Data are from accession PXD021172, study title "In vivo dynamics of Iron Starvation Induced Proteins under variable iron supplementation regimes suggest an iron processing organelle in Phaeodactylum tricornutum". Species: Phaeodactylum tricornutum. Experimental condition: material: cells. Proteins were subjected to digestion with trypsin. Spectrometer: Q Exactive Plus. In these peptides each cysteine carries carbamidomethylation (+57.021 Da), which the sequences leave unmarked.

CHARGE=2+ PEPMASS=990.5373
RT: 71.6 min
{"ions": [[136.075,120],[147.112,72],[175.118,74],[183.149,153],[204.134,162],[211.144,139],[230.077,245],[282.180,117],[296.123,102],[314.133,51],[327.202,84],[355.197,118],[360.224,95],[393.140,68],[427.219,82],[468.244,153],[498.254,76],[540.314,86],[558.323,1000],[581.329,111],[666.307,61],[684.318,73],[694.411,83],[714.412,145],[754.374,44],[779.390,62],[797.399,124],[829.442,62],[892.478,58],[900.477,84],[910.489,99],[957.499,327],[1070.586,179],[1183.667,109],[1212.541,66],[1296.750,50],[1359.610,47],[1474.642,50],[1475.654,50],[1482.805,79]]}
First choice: DTPLAGELLIGADGVPTGVGK, probability 0.99
Formula: C87H146N22O30
Backbone bonds with an ion: 14 of 20
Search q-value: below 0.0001
Protein match: Uncharacterized protein (PTTT1_LOCUS13864, A0A8J9X341)
Protein positions: 127-147
Measured neutral mass: 1979.060 Da
Residues the ladder does not order: D1-P3, G6-E7, G14-V15, P16-T17, G18-V19
Explained peaks:
y1: 147.11
y2: 204.13
y4: 360.22
y6: 558.32
y8: 714.41
y9: 829.44
y10: 900.48
y11: 957.50
y12: 1070.59
y13: 1183.67
y14: 1296.75
y16: 1482.81
b3: 314.13
b4: 427.22
b5: 498.25
b7: 684.32
b8: 797.40
b9: 910.49
y6-H2O: 540.31
b3-H2O: 296.12
b7-H2O: 666.31
b8-H2O: 779.39
b9-H2O: 892.48
int(PL-CO): 183.15
int(PL): 211.14
int(PLA): 282.18
int(GVPT): 355.20
int(PLAGE): 468.24
int(PLAGEL): 581.33